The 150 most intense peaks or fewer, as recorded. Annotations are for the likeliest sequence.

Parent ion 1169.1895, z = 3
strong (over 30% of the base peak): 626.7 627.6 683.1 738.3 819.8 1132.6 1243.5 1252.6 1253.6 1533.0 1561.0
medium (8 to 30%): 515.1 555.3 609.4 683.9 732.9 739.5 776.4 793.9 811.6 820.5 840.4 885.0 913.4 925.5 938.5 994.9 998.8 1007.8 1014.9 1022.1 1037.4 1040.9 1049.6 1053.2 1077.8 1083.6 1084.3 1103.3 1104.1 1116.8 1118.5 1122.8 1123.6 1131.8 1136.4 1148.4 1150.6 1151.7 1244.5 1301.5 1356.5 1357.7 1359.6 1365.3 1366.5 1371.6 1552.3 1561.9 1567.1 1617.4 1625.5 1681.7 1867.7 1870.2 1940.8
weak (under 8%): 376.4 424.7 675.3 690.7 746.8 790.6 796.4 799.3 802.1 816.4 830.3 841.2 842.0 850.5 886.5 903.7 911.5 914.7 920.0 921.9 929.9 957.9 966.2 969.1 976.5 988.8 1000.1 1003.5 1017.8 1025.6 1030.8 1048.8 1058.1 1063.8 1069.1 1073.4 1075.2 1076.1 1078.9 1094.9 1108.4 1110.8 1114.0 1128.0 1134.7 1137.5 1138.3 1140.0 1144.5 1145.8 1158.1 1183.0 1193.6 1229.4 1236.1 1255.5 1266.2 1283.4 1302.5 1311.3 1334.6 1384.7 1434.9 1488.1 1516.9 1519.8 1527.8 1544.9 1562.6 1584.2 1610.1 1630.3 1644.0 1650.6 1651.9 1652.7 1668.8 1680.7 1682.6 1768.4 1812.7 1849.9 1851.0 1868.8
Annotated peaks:
609.4 → a7 or y17^3
626.7 → y11^2
732.9 → y13^2
738.3 → y6
739.5 → y6 M+1
776.4 → y14^2
819.8 → y15^2
885.0 → b16^2
913.4 → y17^2
925.5 → b17-18^2
938.5 → y8
994.9 → y18^2
1037.4 → b10
1040.9 → y28^3
1083.6 → y29^3
1103.3 → y20^2
1116.8 → y30^3
1118.5 → b21-18^2
1132.6 → b11-18
1150.6 → b11
1252.6 → y11
1253.6 → y11 M+1
1301.5 → b12
1302.5 → b12 M+1
1384.7 → b26^2
1561.0 → y28^2
1651.9 → b30^2
1681.7 → b15
1682.6 → b15 M+1
1867.7 → b17
1868.8 → b17 M+1
Sequences that fit: {"SAVQGPPERDLC(+47.98)GC(+57.02)YSVSSVLPGC(+57.02)AEPWNHGK": "40%", "something unlisted": "60%"}
Neutral mass: 3504.547 Da

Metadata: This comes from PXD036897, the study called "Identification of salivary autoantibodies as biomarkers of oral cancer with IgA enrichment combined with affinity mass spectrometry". The sample is from Homo sapiens. Sample conditions: run type: fraction series; strain: OECM-1 and SCC4 cell lysate (mixed); material: antigens immunoprecipitated with salivary IgA; treatment: pull-down with pooled salivary IgA (peptide M beads); extract: SDS-PAGE in-gel tryptic digest; fraction: gel slice 05. Cleaved with trypsin. The mass spectrometer used was LTQ Orbitrap XL, with CID as the fragmentation method. Fragment m/z values are accurate only to about 0.5.